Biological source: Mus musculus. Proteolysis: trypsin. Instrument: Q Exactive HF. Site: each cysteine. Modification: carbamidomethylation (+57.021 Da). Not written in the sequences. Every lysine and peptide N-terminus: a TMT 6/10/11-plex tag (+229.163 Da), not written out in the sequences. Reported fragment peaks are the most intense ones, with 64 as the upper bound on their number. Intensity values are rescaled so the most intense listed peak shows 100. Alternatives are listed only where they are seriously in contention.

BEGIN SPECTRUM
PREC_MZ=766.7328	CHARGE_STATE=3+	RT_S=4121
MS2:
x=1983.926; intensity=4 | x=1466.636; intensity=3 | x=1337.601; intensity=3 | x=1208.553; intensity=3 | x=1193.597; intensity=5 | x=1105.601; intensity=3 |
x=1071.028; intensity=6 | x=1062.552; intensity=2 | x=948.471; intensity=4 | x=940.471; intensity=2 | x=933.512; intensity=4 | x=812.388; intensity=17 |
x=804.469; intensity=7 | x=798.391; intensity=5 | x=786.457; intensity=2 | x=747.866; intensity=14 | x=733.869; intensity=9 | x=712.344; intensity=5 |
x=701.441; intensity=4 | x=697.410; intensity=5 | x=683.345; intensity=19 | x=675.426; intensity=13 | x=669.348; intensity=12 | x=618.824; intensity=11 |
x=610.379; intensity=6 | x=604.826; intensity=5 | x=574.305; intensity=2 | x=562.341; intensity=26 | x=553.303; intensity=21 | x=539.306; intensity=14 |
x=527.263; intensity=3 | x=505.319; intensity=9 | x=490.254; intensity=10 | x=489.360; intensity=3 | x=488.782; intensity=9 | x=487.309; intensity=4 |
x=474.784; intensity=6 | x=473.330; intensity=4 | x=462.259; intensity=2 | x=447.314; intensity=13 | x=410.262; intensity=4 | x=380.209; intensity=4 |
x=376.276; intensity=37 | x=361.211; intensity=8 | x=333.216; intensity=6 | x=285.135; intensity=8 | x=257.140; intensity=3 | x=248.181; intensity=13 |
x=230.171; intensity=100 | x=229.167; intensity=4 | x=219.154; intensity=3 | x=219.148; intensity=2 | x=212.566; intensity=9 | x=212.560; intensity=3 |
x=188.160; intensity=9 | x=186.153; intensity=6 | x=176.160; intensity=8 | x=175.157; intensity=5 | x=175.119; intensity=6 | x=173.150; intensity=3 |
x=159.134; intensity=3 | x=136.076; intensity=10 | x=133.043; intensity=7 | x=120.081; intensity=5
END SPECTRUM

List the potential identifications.
1) MEKEEMEEELGEK | 99%

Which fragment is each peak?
{"230.171": "whole tag", "333.216": "a1", "361.211": "b1", "376.276": "y1", "462.259": "a2", "487.309": "y2-H2O", "488.782": "b4++", "490.254": "b2", "505.319": "y2", "553.303": "b5++", "562.341": "y3", "618.824": "b6++", "675.426": "y4", "683.345": "b7++", "747.866": "b8++", "786.457": "y5-H2O", "804.469": "y5", "812.388": "b9++", "933.512": "y6", "1062.552": "y7", "1105.601": "b5", "1193.597": "y8"}